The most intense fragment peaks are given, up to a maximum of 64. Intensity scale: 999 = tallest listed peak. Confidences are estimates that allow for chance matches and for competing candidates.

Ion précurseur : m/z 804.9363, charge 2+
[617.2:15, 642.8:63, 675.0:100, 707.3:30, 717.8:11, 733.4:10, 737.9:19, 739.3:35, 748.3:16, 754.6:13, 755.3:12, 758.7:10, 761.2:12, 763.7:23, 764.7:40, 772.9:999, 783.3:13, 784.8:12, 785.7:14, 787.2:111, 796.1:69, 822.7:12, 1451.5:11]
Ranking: no peptide assigned

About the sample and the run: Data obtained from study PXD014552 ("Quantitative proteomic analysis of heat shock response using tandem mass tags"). The sample material stems from Saccharomyces cerevisiae. Experimental condition: run type: fraction series; method: TMT 2-plex, multinotch SPS-MS3, Orbitrap Fusion; fraction: fraction 14. Expect fragment mass errors of up to 0.5 m/z.